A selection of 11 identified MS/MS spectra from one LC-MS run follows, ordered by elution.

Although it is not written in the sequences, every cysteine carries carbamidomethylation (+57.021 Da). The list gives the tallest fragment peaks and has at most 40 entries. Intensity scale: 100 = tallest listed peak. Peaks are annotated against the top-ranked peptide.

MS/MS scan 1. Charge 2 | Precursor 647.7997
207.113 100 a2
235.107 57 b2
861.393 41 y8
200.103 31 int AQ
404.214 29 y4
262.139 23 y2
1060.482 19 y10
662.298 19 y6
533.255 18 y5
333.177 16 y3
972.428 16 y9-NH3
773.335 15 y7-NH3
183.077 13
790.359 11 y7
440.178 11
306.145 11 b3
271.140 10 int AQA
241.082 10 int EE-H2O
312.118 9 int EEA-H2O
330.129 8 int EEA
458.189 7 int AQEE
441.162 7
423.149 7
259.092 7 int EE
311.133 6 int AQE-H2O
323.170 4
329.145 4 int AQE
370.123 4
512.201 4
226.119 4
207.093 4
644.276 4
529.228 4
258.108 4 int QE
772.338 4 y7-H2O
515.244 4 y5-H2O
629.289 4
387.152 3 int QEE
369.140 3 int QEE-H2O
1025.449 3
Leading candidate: AYAQAQEEAADK
Chance of being right: 0.99
Modifications: none; Monoisotopic mass: 1293.5837 Da; Backbone bonds with an ion: 9 of 11

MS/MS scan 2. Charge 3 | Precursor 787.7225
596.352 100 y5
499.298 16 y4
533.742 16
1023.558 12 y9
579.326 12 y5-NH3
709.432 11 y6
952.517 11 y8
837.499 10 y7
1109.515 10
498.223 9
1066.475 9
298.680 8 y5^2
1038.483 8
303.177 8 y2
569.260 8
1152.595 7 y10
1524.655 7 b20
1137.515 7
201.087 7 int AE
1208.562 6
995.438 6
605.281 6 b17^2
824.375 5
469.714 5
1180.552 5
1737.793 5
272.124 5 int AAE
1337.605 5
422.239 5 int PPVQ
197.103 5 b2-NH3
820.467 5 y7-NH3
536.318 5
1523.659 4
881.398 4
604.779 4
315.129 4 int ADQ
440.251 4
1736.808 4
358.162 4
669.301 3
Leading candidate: GRPGGGGGGGDGGGAAAEADQLPPVQR
Chance of being right: 0.90
Modifications: none; Monoisotopic mass: 2360.1217 Da; Backbone bonds with an ion: 8 of 26

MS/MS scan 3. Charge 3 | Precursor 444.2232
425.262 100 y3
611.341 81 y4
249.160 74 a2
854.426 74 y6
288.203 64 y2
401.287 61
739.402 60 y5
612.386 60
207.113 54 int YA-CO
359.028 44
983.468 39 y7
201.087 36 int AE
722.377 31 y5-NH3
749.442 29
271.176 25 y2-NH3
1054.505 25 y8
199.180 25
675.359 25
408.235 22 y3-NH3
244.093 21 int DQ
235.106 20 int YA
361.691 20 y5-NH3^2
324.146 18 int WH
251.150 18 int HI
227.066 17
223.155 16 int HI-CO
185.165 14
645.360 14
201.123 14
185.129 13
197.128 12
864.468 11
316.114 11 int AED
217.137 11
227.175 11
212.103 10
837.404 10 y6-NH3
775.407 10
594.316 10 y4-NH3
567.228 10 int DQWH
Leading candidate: LYAEDQWHIR
Chance of being right: 0.99
Modifications: none; Monoisotopic mass: 1329.6466 Da; Backbone bonds with an ion: 7 of 9
Looks chimeric with: ILAAVDHPNIIR [z=3] - b2 227.175, y3 401.287, y5 612.386, y6 749.442, y7 864.468

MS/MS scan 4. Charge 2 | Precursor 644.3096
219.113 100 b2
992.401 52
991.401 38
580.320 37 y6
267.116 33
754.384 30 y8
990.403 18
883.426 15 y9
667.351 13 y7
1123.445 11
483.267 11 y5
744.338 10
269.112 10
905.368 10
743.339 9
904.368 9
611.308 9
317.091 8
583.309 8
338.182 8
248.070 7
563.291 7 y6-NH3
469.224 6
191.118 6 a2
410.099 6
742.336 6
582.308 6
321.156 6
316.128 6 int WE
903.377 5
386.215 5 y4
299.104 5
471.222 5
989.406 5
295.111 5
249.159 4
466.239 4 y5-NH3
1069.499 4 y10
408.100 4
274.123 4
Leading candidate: AFWESSPPPGGR
Chance of being right: 0.99
Modifications: none; Monoisotopic mass: 1286.6044 Da; Backbone bonds with an ion: 7 of 11

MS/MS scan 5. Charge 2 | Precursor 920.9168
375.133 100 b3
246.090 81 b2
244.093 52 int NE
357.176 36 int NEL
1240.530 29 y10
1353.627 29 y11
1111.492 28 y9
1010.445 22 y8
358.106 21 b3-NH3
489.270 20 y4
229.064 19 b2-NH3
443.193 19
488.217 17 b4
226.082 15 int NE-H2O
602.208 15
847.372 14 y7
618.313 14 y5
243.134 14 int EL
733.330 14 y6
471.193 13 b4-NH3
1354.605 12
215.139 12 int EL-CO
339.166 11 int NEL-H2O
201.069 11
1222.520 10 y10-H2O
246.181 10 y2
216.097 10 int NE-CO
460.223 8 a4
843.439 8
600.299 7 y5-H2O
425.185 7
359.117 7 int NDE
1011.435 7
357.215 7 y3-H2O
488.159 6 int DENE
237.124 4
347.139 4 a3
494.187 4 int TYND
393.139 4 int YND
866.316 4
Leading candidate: MNELLETYNDENEVK
Chance of being right: 0.99
Modifications: none; Monoisotopic mass: 1839.8197 Da; Backbone bonds with an ion: 11 of 14

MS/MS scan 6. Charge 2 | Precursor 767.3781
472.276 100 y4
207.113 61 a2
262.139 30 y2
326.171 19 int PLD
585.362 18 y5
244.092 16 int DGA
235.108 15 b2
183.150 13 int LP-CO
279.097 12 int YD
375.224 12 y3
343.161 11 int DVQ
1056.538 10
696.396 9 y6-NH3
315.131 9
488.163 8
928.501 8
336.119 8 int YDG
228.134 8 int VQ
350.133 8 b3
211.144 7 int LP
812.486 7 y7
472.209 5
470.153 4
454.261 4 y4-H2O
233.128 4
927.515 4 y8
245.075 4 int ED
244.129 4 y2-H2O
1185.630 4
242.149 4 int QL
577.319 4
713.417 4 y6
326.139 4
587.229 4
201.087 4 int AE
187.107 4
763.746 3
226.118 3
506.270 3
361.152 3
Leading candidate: AYDGAEDVQLPLDK
Chance of being right: 0.99
Modifications: none; Monoisotopic mass: 1532.7359 Da; Backbone bonds with an ion: 9 of 13

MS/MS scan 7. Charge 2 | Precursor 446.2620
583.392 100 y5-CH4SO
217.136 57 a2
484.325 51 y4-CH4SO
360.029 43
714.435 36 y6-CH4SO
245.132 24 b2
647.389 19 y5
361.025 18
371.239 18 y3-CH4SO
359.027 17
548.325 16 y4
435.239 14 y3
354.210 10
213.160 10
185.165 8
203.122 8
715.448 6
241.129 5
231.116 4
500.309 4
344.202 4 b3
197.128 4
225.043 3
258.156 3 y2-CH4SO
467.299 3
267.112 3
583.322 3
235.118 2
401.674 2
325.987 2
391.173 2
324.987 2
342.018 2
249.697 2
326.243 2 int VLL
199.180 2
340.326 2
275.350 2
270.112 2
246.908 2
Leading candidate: LMVLLM[Oxidation]R
Chance of being right: 0.95
Modifications: oxidation on M6; Monoisotopic mass: 890.5082 Da; Backbone bonds with an ion: 3 of 6

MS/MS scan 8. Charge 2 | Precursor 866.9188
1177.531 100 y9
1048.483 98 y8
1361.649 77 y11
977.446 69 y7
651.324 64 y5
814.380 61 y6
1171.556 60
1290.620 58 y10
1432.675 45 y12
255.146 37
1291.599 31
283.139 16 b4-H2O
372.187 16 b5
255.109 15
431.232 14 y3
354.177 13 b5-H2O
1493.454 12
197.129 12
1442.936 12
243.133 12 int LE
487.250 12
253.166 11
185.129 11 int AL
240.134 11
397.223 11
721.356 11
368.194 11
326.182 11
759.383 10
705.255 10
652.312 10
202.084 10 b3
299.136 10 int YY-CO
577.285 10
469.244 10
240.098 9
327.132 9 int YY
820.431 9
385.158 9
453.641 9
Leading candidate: GGSVAALEAYYGYQQR
Chance of being right: 0.99
Modifications: none; Monoisotopic mass: 1731.8216 Da; Backbone bonds with an ion: 10 of 15

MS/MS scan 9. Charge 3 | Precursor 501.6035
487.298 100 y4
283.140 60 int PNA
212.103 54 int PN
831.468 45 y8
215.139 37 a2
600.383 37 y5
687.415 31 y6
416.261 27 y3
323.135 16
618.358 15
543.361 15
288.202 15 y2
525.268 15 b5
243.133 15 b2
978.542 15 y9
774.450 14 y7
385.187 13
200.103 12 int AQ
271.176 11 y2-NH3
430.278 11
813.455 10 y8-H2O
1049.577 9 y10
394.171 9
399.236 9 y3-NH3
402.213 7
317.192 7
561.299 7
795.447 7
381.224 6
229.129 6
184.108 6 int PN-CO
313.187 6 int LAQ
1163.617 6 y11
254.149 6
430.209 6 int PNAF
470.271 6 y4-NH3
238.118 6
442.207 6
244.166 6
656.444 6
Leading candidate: IEPNAFGSSLAQIR
Chance of being right: 0.99
Modifications: none; Monoisotopic mass: 1501.7889 Da; Backbone bonds with an ion: 11 of 13

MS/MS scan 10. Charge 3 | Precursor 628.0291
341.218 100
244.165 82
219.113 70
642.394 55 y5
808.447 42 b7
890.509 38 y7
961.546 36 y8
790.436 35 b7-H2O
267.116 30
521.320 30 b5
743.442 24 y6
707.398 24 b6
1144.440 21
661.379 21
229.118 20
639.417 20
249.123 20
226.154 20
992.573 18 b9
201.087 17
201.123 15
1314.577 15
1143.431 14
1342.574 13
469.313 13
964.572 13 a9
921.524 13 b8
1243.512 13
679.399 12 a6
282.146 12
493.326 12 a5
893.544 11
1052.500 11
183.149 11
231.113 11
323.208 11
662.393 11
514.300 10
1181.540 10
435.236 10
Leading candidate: RPAPVWTLAFTPLREK
Chance of being right: 0.90
Modifications: none; Monoisotopic mass: 1881.0625 Da; Backbone bonds with an ion: 7 of 15

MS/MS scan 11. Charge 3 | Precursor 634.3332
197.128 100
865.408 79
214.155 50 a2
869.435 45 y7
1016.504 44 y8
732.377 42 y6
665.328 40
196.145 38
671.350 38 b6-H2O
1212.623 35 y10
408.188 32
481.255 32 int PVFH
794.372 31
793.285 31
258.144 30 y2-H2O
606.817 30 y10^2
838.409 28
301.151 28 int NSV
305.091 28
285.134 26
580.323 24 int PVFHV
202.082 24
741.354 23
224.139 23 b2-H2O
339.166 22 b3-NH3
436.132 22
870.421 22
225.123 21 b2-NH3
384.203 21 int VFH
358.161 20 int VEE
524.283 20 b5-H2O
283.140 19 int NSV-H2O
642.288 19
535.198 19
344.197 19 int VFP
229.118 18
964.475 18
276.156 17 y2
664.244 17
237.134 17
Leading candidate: QLNSVFPVFHVEEVEK
Chance of being right: 0.90
Modifications: none; Monoisotopic mass: 1899.9731 Da; Backbone bonds with an ion: 5 of 15
Looks chimeric with: CSGMVEEFVAESCSAIK [z=3] - b3 305.091, b4 436.132, b5 535.198, b6 664.244, y6 665.328, b7 793.285, y7 794.372, y8 865.408, y9 964.475

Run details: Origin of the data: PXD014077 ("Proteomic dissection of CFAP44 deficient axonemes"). The biological source of the sample is Leishmania mexicana MHOM/GT/2001/U1103. The study asks how loss of the axonemal protein CFAP44 changes the protein composition of the Leishmania mexicana flagellar axoneme. Flagellar skeletons were purified from CFAP44 knockout promastigotes and the parental Cas9 T7 line and compared by label-free quantitative proteomics. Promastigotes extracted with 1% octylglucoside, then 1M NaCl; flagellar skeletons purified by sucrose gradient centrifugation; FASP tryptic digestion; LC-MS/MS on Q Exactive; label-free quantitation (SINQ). Proteolysis was carried out with trypsin. Spectra were acquired by HCD fragmentation; the instrument was Q Exactive.